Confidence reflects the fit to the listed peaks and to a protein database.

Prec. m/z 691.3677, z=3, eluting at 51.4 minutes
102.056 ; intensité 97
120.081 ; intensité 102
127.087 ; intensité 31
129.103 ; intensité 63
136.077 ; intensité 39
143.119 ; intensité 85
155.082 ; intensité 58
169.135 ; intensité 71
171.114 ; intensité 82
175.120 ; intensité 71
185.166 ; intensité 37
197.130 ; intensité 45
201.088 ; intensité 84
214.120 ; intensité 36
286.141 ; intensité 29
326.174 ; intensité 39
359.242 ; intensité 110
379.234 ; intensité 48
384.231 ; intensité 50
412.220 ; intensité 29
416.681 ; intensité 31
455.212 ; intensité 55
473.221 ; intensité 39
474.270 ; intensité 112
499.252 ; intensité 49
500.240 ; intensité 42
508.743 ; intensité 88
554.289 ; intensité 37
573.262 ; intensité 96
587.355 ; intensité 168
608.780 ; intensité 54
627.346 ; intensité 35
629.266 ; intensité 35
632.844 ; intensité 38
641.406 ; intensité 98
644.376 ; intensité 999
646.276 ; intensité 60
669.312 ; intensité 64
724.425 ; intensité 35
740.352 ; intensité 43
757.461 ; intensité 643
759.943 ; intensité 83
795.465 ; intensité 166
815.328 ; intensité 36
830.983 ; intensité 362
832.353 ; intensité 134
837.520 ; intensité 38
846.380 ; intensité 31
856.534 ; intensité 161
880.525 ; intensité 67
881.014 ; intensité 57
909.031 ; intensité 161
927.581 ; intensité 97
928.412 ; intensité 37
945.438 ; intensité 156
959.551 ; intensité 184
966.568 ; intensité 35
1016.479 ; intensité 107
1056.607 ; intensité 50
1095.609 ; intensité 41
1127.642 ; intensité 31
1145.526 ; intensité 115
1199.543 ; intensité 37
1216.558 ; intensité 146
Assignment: AVDNVM[Oxidation]GEIAEAVIGLDALR [99%]
Mods: oxidation on M6
Chemical formula: C88H150N24O31S
Calculated mass: 2071.0620 Da
Mass error: +9.3 ppm
Explained intensity: 58%
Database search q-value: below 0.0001
Protein match: Enolase (eno, Q72F92)
Residues: 67-86
Residues the ladder does not order: A1-V2, N4-V5, M6-E8, A18-L19
Fragment assignments: 102.056 [Imm-E] | 143.119 [a2] | 171.114 [b2] | 175.120 [y1] | 201.088 [internal AE] | 214.120 [internal NV] | 286.141 [b3] | 359.242 [y3] | 379.234 [y7²⁺] | 474.270 [y4] | 499.252 [b5] | 587.355 [y5] | 627.346 [y6-NH3] | 629.266 [b6-NH3] | 644.376 [y6] | 757.461 [y7] | 815.328 [b8-NH3] | 832.353 [b8] | 856.534 [y8] | 928.412 [b9-NH3] | 945.438 [b9] | 1016.479 [b10] | 1056.607 [y10] | 1127.642 [y11] | 1145.526 [b11] | 1199.543 [b12-NH3] | 1216.558 [b12]

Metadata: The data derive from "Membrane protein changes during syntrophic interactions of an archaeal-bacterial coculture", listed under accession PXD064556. Species listed for the study: Nitratidesulfovibrio vulgaris str. Hildenborough and Methanococcus maripaludis S2. Recorded for this sample: material: whole cells; medium: CCMA medium, anaerobic, 37 °C; time: stationary phase. Proteins were subjected to digestion with trypsin. Instrument: Orbitrap Exploris 480 (fragmentation by HCD).